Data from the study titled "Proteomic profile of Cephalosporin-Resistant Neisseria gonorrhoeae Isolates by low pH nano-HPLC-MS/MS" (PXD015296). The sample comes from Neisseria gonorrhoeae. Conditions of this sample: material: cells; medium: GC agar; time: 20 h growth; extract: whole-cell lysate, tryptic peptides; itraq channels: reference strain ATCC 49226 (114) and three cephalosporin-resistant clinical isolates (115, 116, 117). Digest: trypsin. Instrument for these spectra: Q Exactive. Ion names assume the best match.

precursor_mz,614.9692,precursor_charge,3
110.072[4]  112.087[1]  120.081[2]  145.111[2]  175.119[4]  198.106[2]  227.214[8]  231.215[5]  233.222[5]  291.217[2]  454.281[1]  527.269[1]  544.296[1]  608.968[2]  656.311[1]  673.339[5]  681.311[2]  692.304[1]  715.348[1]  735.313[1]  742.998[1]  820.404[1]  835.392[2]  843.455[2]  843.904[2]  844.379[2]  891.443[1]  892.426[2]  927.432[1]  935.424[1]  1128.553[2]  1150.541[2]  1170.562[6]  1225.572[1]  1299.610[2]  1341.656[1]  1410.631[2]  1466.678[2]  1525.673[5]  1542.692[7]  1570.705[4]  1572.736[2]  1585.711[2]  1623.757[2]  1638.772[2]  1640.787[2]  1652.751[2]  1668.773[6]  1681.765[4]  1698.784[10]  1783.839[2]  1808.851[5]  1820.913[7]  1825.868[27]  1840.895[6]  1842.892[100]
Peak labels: -
Putative peptide: not identified